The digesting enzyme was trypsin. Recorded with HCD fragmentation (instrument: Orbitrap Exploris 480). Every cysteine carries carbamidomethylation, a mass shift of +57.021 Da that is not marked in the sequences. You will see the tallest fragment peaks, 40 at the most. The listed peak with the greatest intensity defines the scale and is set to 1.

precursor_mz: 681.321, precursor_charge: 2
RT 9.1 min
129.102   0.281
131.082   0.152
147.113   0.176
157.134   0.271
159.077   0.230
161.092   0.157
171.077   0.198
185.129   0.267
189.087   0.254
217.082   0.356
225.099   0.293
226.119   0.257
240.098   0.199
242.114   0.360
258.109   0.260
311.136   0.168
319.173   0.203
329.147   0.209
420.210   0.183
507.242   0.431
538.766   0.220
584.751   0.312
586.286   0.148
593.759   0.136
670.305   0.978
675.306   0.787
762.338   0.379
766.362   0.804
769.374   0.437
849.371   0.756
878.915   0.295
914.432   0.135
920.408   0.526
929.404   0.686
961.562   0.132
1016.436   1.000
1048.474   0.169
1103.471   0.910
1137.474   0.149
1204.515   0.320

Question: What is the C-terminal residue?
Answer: R = arginine.

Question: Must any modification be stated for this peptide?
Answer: Yes, namely deamidation on N11.

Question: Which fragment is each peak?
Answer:
670.305  b7-17
675.306  y7
849.371  y9
920.408  y10
762.338  y8
242.114  internal PSG
157.134  a2
185.129  b2
329.147  internal EQA
319.173  y3
1048.474  y11
311.136  internal EQA-18

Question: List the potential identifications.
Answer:
  ALEQASSPSGN[Deamidated]GSR (95%)

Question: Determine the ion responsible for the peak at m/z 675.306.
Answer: The ion observed at m/z 675.306 is y7. It represents the last 7 residues (PSGNGSR), charge 1+.

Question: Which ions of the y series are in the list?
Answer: y3, y7, y8, y9, y10 and y11.

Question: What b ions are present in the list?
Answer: b2.